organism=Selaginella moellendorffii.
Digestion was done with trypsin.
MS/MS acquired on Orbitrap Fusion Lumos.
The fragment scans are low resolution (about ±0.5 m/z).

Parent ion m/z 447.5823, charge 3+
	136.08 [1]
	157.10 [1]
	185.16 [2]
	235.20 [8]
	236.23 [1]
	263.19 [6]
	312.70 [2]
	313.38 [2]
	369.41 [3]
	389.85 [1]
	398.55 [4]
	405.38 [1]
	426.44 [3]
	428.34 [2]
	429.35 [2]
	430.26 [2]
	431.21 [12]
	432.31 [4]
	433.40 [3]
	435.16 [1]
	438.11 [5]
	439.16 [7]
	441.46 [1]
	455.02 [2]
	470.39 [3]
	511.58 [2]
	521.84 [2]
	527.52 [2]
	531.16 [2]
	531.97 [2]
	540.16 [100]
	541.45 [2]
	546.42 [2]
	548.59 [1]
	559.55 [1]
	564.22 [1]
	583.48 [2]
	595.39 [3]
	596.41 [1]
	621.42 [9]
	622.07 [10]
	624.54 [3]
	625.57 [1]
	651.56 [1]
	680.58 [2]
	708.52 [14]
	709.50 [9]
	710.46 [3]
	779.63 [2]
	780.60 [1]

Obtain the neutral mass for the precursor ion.
1339.725 Da, obtained as 3 × (m/z − 1.00728).

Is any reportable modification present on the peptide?
No, none.

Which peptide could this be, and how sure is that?
1) VYGIIGNPVGHSK, probability 99%

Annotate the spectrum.
235.20 (a2); 263.19 (b2); 312.70 (y6 2+); 398.55 (y8 2+); 428.34 (y4); 511.58 (y10 2+); 540.16 (y11 2+); 621.42 (y12 2+); 624.54 (y6); 625.57 (y6 M+1)

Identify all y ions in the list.
y4, y6, y8, y10, y11 and y12.

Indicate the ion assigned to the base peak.
m/z 540.16, ion y11 2+, the last 11 residues (GIIGNPVGHSK), charge 2+.

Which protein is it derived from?
shikimate dehydrogenase (NADP(+)) (SELMODRAFT_269650, D8T411), residues 262 to 274 (other genes whose proteins hold it: 1).

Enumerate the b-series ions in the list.
b2.